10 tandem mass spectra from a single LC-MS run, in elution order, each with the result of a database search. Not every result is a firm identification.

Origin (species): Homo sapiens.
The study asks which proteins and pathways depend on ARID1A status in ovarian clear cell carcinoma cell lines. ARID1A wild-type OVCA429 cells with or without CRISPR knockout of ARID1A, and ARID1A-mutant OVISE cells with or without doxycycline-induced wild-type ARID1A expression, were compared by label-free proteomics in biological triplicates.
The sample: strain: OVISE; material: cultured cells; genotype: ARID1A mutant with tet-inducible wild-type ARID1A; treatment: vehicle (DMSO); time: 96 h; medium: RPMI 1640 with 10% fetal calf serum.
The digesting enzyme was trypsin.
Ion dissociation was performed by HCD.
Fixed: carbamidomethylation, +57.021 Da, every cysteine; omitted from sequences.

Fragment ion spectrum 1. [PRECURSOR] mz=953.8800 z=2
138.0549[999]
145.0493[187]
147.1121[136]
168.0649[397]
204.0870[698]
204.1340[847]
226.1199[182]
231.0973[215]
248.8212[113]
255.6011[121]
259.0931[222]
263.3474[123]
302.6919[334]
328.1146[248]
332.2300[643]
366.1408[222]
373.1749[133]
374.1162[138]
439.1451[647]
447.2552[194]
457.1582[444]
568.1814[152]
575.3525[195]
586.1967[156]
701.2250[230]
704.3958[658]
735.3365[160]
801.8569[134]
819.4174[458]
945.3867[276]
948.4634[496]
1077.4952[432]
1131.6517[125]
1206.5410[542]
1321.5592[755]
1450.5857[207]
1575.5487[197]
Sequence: (-17.03)-QDTEEDEEEDEKDKGK, probability 0.99
Modifications: cyclisation to pyroglutamate on the N-terminus | Error: -7.6 ppm | Cleavages seen: 13 of 15 | Neutral mass: 1905.745 Da
What each peak is: y2 (204.1340); y11 (1321.5592); y6 (704.3958); b4-H2O (439.1451); y3 (332.2300); y10 (1206.5410); y8 (948.4634); y7 (819.4174); b4 (457.1582); y9 (1077.4952); precursor-NH3++ (945.3867); b3 (328.1146); b6 (701.2250); EE internal (259.0931); TE internal (231.0973); b13 (1575.5487); y5 (575.3525); y4 (447.2552); b5 (586.1967); b5-H2O (568.1814); EED internal (374.1162); y1 (147.1121)

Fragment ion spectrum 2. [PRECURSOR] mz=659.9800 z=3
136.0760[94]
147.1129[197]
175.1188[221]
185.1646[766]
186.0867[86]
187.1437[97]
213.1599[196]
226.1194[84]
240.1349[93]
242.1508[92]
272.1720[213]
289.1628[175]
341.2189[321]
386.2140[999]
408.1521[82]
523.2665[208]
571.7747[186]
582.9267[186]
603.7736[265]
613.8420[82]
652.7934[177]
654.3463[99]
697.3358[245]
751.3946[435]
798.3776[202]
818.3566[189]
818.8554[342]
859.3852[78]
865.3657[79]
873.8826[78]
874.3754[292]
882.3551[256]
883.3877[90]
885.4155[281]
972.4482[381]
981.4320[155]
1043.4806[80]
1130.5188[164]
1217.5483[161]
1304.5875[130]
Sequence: VIQGSSTSSSASSTSSHPGGR as its M+1 isotope, probability 0.90
Modifications: none | Cleavages seen: 14 of 20 | Neutral mass: 1976.918 Da (M+1 peak)
What each peak is: y4 (386.2140); a2 (185.1646); y10 (972.4482); y18++ (818.8554); b3 (341.2189); y19-NH3++ (874.3754); y9 (885.4155); y7 (697.3358); y1 (175.1188); y5 (523.2665); y8 (798.3776); b2 (213.1599); y14++ (652.7934); y3 (289.1628); y12 (1130.5188); y13 (1217.5483); y14 (1304.5875); IQ internal (242.1508); QG internal (186.0867); y11 (1043.4806); y19-H2O++ (873.8826)

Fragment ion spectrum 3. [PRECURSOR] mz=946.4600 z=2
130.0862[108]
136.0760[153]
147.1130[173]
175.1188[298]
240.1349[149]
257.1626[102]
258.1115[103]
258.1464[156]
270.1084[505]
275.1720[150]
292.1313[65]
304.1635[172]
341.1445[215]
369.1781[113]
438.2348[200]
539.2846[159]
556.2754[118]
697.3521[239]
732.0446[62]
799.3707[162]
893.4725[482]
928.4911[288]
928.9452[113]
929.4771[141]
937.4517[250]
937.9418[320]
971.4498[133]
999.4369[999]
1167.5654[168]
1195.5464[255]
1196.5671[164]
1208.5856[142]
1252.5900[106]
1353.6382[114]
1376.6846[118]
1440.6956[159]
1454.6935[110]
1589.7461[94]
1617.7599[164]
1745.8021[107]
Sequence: (+42.01)-LREDENAEPVGTTYQK, probability 0.99
Modifications: acetylation on the N-terminus | Error: +5.0 ppm | Cleavages seen: 9 of 15 | Neutral mass: 1890.905 Da
What each peak is: b8 (999.4369); y8 (893.4725); precursor-NH3++ (937.9418); b10 (1195.5464); precursor-H2O++ (937.4517); y6 (697.3521); y3 (438.2348); y1 (147.1130); a10 (1167.5654); b14 (1617.7599); b6 (799.3707); y4 (539.2846); y2-NH3 (258.1464); Y immonium (136.0760); y2 (275.1720); a8 (971.4498); b4 (556.2754); b12 (1353.6382); b13 (1454.6935); y1-NH3 (130.0862); b15 (1745.8021); b11 (1252.5900); y2-H2O (257.1626); a14 (1589.7461); YQ internal (292.1313)

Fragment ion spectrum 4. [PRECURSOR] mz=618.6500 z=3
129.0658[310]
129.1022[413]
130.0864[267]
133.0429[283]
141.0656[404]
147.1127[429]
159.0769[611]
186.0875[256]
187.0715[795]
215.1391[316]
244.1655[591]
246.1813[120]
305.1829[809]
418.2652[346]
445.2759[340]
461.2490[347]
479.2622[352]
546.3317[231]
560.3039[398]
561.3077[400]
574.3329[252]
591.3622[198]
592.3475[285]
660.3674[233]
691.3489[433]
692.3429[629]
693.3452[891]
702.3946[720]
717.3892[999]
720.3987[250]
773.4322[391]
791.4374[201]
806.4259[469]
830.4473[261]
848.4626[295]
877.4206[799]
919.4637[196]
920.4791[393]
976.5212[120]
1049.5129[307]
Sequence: EIVHIQAGQCGNQIGTK as its M+1 isotope, probability 0.90
Modifications: only the fixed ones | Cleavages seen: 12 of 16 | Neutral mass: 1852.928 Da (M+1 peak)
What each peak is: y7 (717.3892); y3 (305.1829); y8 (877.4206); b6-H2O (702.3946); GT internal (159.0769); y1 (147.1127); y1-H2O (129.1022); GT-H2O internal (141.0656); b7-H2O (773.4322); b4 (479.2622); b4-H2O (461.2490); y4 (418.2652); a2 (215.1391); AG internal (129.0658); b8 (848.4626); b5 (592.3475); C(cam) immonium (133.0429); y1-NH3 (130.0864); b8-H2O (830.4473); GQ internal (186.0875); b5-H2O (574.3329); b6 (720.3987); y6 (660.3674); y5 (546.3317); b7 (791.4374); b9 (976.5212)

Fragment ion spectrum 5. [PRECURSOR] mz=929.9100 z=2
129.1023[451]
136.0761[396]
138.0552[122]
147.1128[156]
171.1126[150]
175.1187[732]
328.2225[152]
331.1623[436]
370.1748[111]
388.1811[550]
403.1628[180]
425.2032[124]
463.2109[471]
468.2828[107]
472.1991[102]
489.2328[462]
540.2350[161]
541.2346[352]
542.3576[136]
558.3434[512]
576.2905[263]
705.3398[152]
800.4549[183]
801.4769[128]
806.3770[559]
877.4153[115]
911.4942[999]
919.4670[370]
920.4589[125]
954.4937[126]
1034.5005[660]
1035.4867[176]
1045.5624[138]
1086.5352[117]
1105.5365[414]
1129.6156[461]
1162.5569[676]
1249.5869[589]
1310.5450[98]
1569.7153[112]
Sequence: (+43.01)-M(+15.99)TNGFSGADLTEICQR, probability 0.99
Modifications: carbamylation on the N-terminus and oxidation on M1 | Error: +3.7 ppm | Cleavages seen: 10 of 15 | Neutral mass: 1857.805 Da
What each peak is: y1 (175.1187); y10 (1162.5569); y8 (1034.5005); y11 (1249.5869); y6 (806.3770); y3 (463.2109); y9 (1105.5365); y7 (919.4670); y4 (576.2905); EIC internal (403.1628); y5 (705.3398)

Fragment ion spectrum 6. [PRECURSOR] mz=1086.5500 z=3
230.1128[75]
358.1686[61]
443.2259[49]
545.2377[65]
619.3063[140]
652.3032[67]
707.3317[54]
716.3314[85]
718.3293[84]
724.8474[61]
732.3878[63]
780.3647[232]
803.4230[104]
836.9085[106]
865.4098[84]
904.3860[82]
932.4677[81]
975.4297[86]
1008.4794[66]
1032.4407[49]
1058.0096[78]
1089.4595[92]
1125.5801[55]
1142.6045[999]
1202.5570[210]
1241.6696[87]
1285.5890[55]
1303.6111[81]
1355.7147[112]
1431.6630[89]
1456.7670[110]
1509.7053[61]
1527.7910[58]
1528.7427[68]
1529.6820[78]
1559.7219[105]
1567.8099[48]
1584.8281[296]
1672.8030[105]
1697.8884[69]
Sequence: HTHVQDGEAGGITQQIGATNVPLEAINEQTK as its M+1 isotope, probability 0.90
Modifications: none | Cleavages seen: 19 of 30 | Neutral mass: 3256.628 Da (M+1 peak)
What each peak is: y10 (1142.6045); y15 (1584.8281); b15++ (780.3647); b12 (1202.5570); y5 (619.3063); y12 (1355.7147); y13 (1456.7670); b16++ (836.9085); b15 (1559.7219); b16 (1672.8030); y7 (803.4230); b11 (1089.4595); b14 (1431.6630); y11 (1241.6696); b9 (975.4297); b14++ (716.3314); b17++ (865.4098); b6 (718.3293); b8 (904.3860); y8 (932.4677); b13 (1303.6111); b21++ (1058.0096); TQ internal (230.1128); y16 (1697.8884); b13++ (652.3032); b20++ (1008.4794); b11++ (545.2377); y6 (732.3878); b3-H2O (358.1686); y14 (1527.7910); b13-H2O (1285.5890); y10-NH3 (1125.5801); b14-H2O++ (707.3317); b10 (1032.4407); y15-NH3 (1567.8099)

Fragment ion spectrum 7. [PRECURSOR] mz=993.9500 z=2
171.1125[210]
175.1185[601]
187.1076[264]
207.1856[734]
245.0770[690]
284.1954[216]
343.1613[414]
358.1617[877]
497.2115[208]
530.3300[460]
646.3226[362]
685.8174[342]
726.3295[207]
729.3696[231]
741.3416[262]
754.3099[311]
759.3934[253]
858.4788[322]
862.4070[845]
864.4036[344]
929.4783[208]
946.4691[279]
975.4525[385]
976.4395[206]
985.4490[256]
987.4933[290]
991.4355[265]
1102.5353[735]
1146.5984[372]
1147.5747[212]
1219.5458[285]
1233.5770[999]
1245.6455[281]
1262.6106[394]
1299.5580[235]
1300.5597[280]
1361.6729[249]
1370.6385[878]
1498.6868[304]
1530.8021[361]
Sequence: DELMQHMDEVNDELIR, probability 0.99
Modifications: none | Error: +1.6 ppm | Cleavages seen: 11 of 15 | Neutral mass: 1985.885 Da
What each peak is: y10 (1233.5770); y11 (1370.6385); b3 (358.1617); y9 (1102.5353); b2 (245.0770); y1 (175.1185); y4 (530.3300); EVN internal (343.1613); y11++ (685.8174); y7 (858.4788); b6 (754.3099); y12 (1498.6868); y8 (987.4933); y12-NH3++ (741.3416); precursor-NH3++ (985.4490); y6 (759.3934)

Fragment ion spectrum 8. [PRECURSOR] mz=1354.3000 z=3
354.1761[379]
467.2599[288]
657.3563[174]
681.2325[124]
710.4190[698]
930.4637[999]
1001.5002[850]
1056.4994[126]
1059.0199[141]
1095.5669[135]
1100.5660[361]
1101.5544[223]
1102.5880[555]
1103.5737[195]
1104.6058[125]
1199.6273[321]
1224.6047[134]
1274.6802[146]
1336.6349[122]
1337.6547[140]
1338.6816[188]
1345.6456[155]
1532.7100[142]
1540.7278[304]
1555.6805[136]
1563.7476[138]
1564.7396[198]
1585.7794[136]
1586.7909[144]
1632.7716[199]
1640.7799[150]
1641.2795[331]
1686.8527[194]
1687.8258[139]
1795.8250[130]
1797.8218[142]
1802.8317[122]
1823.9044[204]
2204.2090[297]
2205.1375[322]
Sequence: DAYGNCVTVCNMENLDPLGIHTGESIVVAPSQTLNDR as its M+1 isotope, probability 0.75; alternatively DAYGNCVTVCNMEN(+0.98)LDPLGIHTGESIVVAPSQTLNDR, probability 0.10; alternatively none of these, probability 0.15
Neutral mass: 4059.878 Da (M+1 peak)
What each peak is for the leading candidate: y8 (930.4637); y9 (1001.5002); y21++ (1102.5880); y10 (1100.5660); y30++ iso1 (1641.2795); y11 (1199.6273); y28++ (1540.7278); y21 (2204.2090); y17 (1823.9044); y16 (1686.8527); y30++ (1640.7799); b6 (681.2325)

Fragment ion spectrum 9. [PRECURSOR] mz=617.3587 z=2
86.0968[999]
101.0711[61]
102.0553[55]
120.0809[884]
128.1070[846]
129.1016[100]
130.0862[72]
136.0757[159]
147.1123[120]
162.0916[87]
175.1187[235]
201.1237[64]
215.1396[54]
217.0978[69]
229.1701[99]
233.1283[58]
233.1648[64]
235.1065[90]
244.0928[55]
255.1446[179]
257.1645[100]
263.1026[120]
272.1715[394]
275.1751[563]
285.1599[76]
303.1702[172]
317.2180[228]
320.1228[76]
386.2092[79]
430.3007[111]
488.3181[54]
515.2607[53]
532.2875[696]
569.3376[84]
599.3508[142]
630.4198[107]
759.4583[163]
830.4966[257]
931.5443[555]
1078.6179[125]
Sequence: (+42.01)-LFTAESLIGLK, probability 0.99
Modifications: acetylation on the N-terminus | Error: +1.0 ppm | Cleavages seen: 8 of 10 | Neutral mass: 1232.703 Da
What each peak is: L/I immonium (86.0968); F immonium (120.0809); a1 (128.1070); a2 (275.1751); y9 (931.5443); y8 (830.4966); y3 (317.2180); b2 (303.1702); y7 (759.4583); y10 (1078.6179); y1 (147.1123); y4 (430.3007); y6 (630.4198); y1-H2O (129.1016); b3-H2O (386.2092); b2-H2O (285.1599); y1-NH3 (130.0862); SL internal (201.1237); E immonium (102.0553)

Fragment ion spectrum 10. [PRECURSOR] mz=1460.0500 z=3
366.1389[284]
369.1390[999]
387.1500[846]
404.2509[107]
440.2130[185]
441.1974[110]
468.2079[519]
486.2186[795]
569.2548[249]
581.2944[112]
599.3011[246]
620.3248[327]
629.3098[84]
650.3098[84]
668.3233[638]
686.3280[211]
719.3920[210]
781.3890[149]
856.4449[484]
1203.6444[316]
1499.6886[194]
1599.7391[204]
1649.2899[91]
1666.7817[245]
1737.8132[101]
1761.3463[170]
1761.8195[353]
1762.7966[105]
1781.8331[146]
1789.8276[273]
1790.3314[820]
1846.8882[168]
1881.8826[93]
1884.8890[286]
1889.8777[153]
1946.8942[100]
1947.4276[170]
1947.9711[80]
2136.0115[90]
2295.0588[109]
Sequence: EEQVISLGPQVAEGEN(+0.98)VFGVCHIFASFNDTFVHVTDLSGK, probability 0.90
Modifications: deamidation on N16 | Error: +8.7 ppm | Cleavages seen: 18 of 39 | Neutral mass: 4377.128 Da
What each peak is: b3-H2O (369.1390); b3 (387.1500); y33++ (1790.3314); b4 (486.2186); b6-H2O (668.3233); b4-H2O (468.2079); b8 (856.4449); b32++ (1761.8195); y6 (620.3248); y11 (1203.6444); y17 (1884.8890); b5 (599.3011); y15 (1666.7817); b6 (686.3280); y7 (719.3920); y29++ (1599.7391); y27++ (1499.6886); y34++ (1846.8882); y14-H2O++ (781.3890); y33-NH3++ (1781.8331); b5-H2O (581.2944); y20 (2295.0588); y4 (404.2509); y16 (1737.8132); y35-NH3++ (1881.8826); y30++ (1649.2899)